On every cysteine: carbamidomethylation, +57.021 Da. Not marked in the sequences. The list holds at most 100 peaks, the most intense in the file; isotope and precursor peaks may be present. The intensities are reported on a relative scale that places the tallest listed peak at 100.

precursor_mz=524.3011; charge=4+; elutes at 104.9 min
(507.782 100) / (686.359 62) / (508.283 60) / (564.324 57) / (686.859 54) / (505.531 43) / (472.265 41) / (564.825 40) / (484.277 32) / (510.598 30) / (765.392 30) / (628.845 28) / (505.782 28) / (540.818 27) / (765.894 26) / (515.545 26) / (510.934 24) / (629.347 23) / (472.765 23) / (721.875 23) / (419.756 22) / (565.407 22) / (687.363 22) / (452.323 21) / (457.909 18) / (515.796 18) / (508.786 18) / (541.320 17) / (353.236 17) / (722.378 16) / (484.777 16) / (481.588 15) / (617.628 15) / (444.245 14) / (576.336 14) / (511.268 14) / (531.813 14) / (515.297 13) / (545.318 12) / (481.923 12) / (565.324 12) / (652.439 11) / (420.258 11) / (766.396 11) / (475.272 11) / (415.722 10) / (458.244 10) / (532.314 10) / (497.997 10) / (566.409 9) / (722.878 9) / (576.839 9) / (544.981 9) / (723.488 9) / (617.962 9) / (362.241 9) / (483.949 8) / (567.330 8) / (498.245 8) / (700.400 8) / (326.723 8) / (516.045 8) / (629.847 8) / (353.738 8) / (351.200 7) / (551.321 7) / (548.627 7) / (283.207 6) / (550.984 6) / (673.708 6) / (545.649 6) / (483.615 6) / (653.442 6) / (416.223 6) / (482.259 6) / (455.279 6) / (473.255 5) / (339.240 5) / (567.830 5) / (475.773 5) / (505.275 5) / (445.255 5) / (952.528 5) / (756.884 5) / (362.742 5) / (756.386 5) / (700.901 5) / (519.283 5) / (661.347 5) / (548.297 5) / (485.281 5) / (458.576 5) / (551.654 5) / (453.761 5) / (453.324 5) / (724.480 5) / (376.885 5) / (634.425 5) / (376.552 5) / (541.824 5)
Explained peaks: 507.78 is y9²⁺, 686.36 is y12²⁺, 508.28 is y9²⁺+i, 564.32 is y10²⁺, 686.86 is y12²⁺+i, 472.27 is y8²⁺, 564.83 is y10²⁺+i, 484.28 is b9²⁺, 510.60 is y14³⁺, 765.39 is y14²⁺, 628.85 is y11²⁺, 540.82 is b10²⁺, 765.89 is y14²⁺+i, 510.93 is y14³⁺+i, 629.35 is y11²⁺+i, 472.77 is y8²⁺+i, 721.88 is y13²⁺, 419.76 is b8²⁺, 565.41 is b5, 687.36 is y12²⁺+2i, 452.32 is b4, 457.91 is y12³⁺, 508.79 is y9²⁺+2i, 541.32 is b10²⁺+i, 353.24 is b7-H2O²⁺, 722.38 is y13²⁺+i, 484.78 is b9²⁺+i, 481.59 is y13³⁺, 444.25 is y4, 576.34 is b11²⁺, 511.27 is y14³⁺+2i, 531.81 is b10-H2O²⁺, 481.92 is y13³⁺+i, 565.32 is y10²⁺+2i, 652.44 is b6, 420.26 is b8²⁺+i, 766.40 is y14²⁺+2i, 475.27 is b9-H2O²⁺, 415.72 is y7²⁺, 458.24 is y12³⁺+i, 532.31 is b10-H2O²⁺+i, 566.41 is b5+i, 722.88 is y13²⁺+2i, 576.84 is b11²⁺+i, 362.24 is b7²⁺, 567.33 is b11-H2O²⁺, 326.72 is b6²⁺, 629.85 is y11²⁺+2i, 353.74 is b7-H2O²⁺+i, 351.20 is y6²⁺, 551.32 is b15³⁺+i, 548.63 is y15³⁺+i, 283.21 is b5²⁺, 550.98 is b15³⁺, 653.44 is b6+i, 416.22 is y7²⁺+i, 482.26 is y13³⁺+2i, 339.24 is b3, 567.83 is b11-H2O²⁺+i, 475.77 is b9-H2O²⁺+i, 756.88 is y14-NH3²⁺, 362.74 is b7²⁺+i, 756.39 is y14-H2O²⁺, 548.30 is y15³⁺, 485.28 is b9²⁺+2i, 458.58 is y12³⁺+2i, 551.65 is b15³⁺+2i, 453.32 is b4+i, 376.89 is y10³⁺+i, 634.43 is b6-H2O, 376.55 is y10³⁺, 541.82 is b10²⁺+2i
Sequence: KPLLLSADELALETRPAEK
ID confidence: almost certain, 98%
PTMs: none
Elemental formula: C93H160N24O30
Calculated mass: 2093.1732 Da
Precursor error: +1.0 ppm
Explained intensity: 81%
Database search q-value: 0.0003
Protein's organism: Mus musculus
Order not fixed by the main ion series: K1-L3, T14-R15, P16-K19

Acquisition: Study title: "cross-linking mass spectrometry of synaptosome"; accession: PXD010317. The sample under study is from Mus musculus. The sample: run type: fraction series; strain: C57BL/6; material: hippocampus; extract: synaptosome fraction; treatment: DSSO cross-linking; fraction: SCX fraction 17. The peptides come from proteins digested with trypsin. Instrument used: LTQ Orbitrap Elite. Fragmentation used: CID.